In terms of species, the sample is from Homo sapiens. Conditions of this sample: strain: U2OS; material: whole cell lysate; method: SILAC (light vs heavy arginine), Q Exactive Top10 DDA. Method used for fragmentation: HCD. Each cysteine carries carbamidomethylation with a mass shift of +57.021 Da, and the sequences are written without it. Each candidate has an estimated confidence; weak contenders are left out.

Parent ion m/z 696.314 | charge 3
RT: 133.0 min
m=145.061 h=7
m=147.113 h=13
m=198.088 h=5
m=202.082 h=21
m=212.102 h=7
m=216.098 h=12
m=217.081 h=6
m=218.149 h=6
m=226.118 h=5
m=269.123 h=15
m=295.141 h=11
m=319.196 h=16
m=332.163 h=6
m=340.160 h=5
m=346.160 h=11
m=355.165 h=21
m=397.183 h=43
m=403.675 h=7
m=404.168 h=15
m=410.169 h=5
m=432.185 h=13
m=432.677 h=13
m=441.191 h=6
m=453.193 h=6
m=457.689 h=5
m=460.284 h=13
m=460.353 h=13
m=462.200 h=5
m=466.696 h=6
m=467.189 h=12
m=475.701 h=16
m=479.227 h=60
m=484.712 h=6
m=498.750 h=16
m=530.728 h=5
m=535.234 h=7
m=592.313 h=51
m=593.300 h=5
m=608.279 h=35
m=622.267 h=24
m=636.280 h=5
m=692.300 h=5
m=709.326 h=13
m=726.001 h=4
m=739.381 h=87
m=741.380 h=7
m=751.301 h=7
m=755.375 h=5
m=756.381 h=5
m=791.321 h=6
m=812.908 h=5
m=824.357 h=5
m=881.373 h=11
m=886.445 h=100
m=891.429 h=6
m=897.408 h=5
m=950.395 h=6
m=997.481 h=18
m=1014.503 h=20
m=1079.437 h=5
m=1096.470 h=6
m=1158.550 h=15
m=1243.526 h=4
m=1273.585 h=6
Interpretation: [+42.0106]-M[+15.9949]ANAGPNTNGSQFFICTAK
Probability correct: 0.99
Calculated monoisotopic mass: 2085.9248 Da
Cleavages seen: 9 of 18
Measured neutral mass: 2085.920 Da
Order not shown by the fragments: M1-N9, G10-S11
Fragment ions: y1 at 147.113; y2 at 218.149; y3 at 319.196; y4 at 479.227; y5 at 592.313; y6 at 739.381; y7 at 886.445; y8 at 1014.503; y10 at 1158.550; y4-NH3 at 462.200; y8-NH3 at 997.481; y8-H2O^2+ at 498.750; internal-GS at 145.061; internal-NT-H2O at 198.088; internal-PN at 212.102; internal-NT at 216.098; internal-AGP at 226.118; internal-GPN at 269.123; internal-FF at 295.141; internal-NAGP at 340.160